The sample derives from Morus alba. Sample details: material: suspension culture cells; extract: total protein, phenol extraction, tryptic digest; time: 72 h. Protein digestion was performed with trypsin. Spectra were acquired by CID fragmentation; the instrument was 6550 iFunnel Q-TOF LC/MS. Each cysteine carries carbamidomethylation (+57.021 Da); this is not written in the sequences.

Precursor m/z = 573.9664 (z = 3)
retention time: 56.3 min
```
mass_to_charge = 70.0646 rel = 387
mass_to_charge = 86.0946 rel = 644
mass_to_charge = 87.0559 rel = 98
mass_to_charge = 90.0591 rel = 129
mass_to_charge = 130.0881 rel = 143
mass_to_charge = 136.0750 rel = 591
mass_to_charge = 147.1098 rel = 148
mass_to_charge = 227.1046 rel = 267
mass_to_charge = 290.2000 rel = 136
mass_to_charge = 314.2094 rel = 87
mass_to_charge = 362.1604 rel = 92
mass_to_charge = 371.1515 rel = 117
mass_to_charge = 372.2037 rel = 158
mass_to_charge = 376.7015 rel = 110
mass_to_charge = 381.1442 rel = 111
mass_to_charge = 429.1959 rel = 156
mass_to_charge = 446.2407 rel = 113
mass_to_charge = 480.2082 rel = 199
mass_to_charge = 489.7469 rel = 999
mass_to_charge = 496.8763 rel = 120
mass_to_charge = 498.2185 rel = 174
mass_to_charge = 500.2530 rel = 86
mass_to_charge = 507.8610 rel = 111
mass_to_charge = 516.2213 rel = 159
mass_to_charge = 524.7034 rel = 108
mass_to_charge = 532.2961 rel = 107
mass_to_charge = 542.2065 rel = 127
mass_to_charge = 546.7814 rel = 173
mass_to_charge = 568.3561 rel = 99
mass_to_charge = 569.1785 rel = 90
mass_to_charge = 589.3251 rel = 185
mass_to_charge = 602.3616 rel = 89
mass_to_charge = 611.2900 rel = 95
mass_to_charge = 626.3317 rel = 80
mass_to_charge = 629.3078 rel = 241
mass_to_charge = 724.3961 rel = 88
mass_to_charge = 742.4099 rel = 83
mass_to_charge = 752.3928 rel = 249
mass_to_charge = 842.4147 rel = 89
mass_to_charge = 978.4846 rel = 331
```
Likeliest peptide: EGETVLLPEYGGTQVK 90%
Modified residues: none; Error: +2.7 ppm; Protein: Protein groES (L484_010016, W9QG08); Residues: 63-78; Residues whose order the peaks leave open: E1-V5, P8-E9, G11-K16
Peak annotations:
489.7469  y9++
86.0946  imm L/I
136.0750  imm Y
70.0646  imm P
978.4846  y9
752.3928  y7
629.3078  b6
589.3251  y6
498.2185  b5-H2O
516.2213  b5
130.0881  y1-NH3
376.7015  y7++
724.3961  b7-H2O
742.4099  b7